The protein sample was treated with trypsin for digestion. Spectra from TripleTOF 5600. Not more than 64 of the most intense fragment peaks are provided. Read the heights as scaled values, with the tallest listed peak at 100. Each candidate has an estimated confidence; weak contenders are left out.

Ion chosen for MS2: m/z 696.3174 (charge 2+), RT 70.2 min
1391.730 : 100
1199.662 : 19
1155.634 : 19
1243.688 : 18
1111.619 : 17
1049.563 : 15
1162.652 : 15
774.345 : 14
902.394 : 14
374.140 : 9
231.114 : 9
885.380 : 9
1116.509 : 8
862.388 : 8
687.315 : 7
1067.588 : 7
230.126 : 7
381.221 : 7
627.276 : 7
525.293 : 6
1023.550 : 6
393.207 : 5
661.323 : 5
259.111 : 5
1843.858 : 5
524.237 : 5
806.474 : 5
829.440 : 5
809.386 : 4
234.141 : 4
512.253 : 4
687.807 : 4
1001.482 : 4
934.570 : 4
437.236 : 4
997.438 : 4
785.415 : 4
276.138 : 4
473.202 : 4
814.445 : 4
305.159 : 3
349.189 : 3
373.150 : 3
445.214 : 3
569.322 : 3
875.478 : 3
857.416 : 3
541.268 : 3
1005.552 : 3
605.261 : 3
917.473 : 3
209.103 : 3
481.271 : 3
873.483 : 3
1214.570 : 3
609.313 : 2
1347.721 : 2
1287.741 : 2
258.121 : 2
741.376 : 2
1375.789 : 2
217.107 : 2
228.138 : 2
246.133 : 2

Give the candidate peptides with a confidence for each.
1. QFDVQFDMFSK: 0.99

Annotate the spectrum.
234.141: y2
258.121: b2-H2O
259.111: b2-NH3
276.138: b2
373.150: b3-H2O
374.140: b3-NH3
473.202: b4-NH3
512.253: y4
627.276: y5
687.315: precursor-H2O 2+
687.807: precursor-NH3 2+
774.345: y6
862.388: b7-H2O
885.380: y7-NH3
902.394: y7
1001.482: y8
1116.509: y9

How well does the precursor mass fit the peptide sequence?
Theoretical m/z 696.3186; mass error -1.8 ppm.